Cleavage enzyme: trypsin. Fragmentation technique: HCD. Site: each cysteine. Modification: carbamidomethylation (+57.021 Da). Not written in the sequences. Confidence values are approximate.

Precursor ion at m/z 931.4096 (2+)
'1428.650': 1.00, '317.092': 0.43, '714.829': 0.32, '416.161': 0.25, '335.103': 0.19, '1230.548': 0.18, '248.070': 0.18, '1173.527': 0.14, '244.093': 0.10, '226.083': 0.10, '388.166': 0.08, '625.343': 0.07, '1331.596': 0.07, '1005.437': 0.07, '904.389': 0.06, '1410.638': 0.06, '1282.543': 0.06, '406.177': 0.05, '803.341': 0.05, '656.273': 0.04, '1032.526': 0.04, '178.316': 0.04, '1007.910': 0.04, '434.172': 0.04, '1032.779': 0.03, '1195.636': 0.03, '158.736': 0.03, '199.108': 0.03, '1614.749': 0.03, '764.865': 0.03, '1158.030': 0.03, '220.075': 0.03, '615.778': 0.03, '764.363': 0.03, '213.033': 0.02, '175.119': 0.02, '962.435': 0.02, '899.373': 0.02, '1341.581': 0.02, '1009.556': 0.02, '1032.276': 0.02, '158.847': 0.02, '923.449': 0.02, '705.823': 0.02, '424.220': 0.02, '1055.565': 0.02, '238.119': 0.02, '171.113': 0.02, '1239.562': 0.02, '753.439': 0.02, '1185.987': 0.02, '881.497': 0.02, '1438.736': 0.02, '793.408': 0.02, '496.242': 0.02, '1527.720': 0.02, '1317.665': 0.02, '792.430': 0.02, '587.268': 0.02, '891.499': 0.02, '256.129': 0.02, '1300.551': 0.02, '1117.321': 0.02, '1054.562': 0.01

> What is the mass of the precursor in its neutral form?
1860.805 Da, i.e. (m/z − 1.00728) × 2.

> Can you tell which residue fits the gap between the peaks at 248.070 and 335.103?
Here the gap is 87.033, a match for serine (S) with its residue mass of 87.032.

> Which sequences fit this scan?
1) SCSVPTGPATTFCSFDK	99%

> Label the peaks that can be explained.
{"171.113": "int PT-CO", "199.108": "int PT", "220.075": "a(2)", "238.119": "int PTG-H2O", "248.070": "b(2)", "256.129": "int PTG", "317.092": "b(3)-H2O", "335.103": "b(3)", "406.177": "a(4)", "416.161": "b(4)-H2O", "424.220": "int PTGPA", "434.172": "b(4)", "496.242": "y(4)", "587.268": "y(10)++", "615.778": "y(11)++", "656.273": "y(5)", "705.823": "y(13)-H2O++", "714.829": "y(13)++", "764.363": "y(14)++", "764.865": "y(14)++ isotope", "803.341": "y(6)", "904.389": "y(7)", "1005.437": "y(8)", "1173.527": "y(10)", "1230.548": "y(11)", "1331.596": "y(12)", "1410.638": "y(13)-H2O", "1428.650": "y(13)", "1527.720": "y(14)", "1614.749": "y(15)"}

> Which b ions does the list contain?
b2, b3 and b4.

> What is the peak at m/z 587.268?
m/z 587.268: y(10)++, the last 10 residues (PATTFCSFDK), charge 2+.